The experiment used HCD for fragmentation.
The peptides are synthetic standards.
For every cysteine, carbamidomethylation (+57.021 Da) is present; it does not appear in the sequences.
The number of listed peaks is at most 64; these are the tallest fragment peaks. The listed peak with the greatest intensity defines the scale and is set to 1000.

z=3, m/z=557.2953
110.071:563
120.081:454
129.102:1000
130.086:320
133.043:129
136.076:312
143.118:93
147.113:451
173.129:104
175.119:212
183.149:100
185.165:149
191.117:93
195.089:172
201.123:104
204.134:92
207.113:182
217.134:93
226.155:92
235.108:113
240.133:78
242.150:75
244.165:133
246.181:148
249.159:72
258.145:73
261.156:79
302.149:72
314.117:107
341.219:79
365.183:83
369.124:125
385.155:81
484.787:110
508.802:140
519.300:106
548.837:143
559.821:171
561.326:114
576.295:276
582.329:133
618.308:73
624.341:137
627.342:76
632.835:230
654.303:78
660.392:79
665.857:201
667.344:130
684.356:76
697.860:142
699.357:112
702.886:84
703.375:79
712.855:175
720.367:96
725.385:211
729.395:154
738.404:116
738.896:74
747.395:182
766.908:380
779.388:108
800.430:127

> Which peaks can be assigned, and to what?
147.113 y1+; 246.181 y2+; 519.300 y4+; 747.395 y6+; 508.802 y8++; 702.886 y12++; 738.404 y13++; 766.908 y14++; 195.089 b2+; 576.295 b11++; 632.835 b12++; 712.855 b13++; 129.102 y1-H2O+; 130.086 y1-NH3+; 729.395 y6-H2O+; 110.071 H immonium; 133.043 C(cam) immonium

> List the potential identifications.
HGATGTELRLDICVK (prob. 99%)

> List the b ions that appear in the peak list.
b2, b11, b12 and b13.

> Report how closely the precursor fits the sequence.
+1.4 ppm, based on a calculated m/z of 557.2945.

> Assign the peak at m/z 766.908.
m/z 766.908 is due to y14++, that is, the last 14 residues (GATGTELRLDICVK), charge 2+.